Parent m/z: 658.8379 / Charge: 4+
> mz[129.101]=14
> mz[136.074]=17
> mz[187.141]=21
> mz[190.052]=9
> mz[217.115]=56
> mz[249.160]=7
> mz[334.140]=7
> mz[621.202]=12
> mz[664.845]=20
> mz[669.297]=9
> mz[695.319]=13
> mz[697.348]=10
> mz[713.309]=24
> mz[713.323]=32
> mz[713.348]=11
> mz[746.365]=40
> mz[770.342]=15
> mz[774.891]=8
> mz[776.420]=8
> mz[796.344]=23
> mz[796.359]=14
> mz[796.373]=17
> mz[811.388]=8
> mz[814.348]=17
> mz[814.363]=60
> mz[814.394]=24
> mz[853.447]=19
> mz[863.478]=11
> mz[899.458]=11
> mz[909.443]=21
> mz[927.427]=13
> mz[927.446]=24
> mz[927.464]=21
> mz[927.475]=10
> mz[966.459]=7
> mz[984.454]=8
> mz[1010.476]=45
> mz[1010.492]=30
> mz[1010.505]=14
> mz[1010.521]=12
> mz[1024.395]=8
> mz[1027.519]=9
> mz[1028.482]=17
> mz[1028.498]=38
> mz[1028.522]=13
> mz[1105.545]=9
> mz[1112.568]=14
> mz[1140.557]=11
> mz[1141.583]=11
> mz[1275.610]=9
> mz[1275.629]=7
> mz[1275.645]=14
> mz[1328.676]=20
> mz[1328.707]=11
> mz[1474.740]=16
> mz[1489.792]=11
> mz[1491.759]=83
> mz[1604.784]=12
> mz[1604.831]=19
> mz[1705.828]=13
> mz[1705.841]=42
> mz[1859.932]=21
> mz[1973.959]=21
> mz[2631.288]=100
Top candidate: TPRENDTITIYSTINHSKESKPT
Confidence in the match: fairly high, 90%
Molecular formula: C112H182N32O41 | Theoretical neutral mass: 2631.3140 Da | Error: +3.2 ppm | Explained intensity: 44% | Bond coverage: 9 of 22 | From protein: SLAM family member 6 (SLAMF6, Q96DU3) | Protein positions: 299-321 | Organism: Homo sapiens
Explained peaks:
136.074 → imm. Y
217.115 → y(2)
664.845 → y(12)(2+)
695.319 → b(6)-18
713.323 → b(6)
746.365 → y(13)(2+)
776.420 → y(7)
796.359 → b(7)-18
814.363 → b(7)
853.447 → y(15)(2+)
899.458 → a(8)
909.443 → b(8)-18
927.446 → b(8)
1010.492 → b(9)-18
1027.519 → y(9)
1028.498 → b(9)
1141.583 → b(10)
1328.676 → y(12)
1474.740 → b(13)-18
1491.759 → y(13)
1604.831 → y(14)

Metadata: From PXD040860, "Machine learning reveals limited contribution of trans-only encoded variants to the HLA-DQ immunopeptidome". The sample material stems from Homo sapiens. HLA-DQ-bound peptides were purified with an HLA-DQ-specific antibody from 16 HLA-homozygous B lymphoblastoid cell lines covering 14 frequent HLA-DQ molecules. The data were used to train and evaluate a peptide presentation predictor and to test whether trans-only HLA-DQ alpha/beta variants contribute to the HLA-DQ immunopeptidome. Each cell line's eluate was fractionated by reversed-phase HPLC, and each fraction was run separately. Conditions of this sample: run type: fraction series; strain: IHW09084; material: HLA-homozygous B lymphoblastoid cells; medium: RPMI with 15% fetal bovine serum and sodium pyruvate; extract: HLA-DQ-bound peptides (SPVL3 antibody affinity eluate); fraction: RP-HPLC fraction 19. The analysis was done without digesting the sample with a protease. MS used: TripleTOF 5600.